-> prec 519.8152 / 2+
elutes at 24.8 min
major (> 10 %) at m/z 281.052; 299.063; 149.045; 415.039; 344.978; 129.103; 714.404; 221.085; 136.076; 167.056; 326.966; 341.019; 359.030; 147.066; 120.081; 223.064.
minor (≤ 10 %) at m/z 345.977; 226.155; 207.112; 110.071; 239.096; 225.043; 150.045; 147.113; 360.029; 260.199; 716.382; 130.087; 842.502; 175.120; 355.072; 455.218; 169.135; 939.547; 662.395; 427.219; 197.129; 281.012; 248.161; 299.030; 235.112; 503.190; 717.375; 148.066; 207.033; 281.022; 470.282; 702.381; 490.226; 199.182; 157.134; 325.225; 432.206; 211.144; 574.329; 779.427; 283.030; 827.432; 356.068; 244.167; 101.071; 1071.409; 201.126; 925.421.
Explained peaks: 147.113 -> y1 | 260.199 -> y2 | 714.404 -> y6 | 842.502 -> y7 | 939.547 -> y8 | 470.282 -> y8^2+ | 197.129 -> b2 | 325.225 -> b3 | 779.427 -> b7 | 129.103 -> y1-H2O | 130.087 -> y1-NH3 | 169.135 -> a2
Ranking:
#1 VPKPLEDLK, probability 90%
Error: +3.6 ppm | Share of listed intensity explained: 10% | Backbone bonds with an ion: 5 of 8 | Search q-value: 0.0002

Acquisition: The sample comes from Saccharomyces cerevisiae. Digested with trypsin. Ion dissociation was performed by HCD.